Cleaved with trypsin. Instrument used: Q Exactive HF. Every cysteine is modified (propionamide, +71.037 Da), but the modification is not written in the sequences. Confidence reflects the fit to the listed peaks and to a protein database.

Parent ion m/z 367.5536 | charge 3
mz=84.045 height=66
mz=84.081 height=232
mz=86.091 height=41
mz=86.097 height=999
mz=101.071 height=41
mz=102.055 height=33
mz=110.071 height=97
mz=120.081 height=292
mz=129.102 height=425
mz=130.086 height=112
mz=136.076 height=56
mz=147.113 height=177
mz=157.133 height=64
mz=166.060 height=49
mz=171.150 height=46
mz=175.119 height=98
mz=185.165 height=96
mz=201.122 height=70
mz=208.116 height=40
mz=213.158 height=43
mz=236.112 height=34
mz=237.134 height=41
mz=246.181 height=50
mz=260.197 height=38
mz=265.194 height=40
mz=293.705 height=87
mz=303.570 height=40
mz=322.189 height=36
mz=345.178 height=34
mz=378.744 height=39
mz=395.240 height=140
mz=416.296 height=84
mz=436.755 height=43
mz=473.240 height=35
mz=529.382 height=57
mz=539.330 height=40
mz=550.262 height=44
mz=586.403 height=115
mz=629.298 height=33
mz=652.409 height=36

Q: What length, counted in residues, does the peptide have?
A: 9 residues.

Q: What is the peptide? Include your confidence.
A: TKDFHLIVK (good)

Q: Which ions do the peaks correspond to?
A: y1 (147.113); y2 (246.181); y6++ (378.744); b3 (345.178); b5 (629.298); y1-H2O (129.102); y1-NH3 (130.086); int(IV-CO) (185.165); int(IV) (213.158); imm(K-NH3) (84.081); imm(L/I) (86.097); imm(H) (110.071); imm(F) (120.081)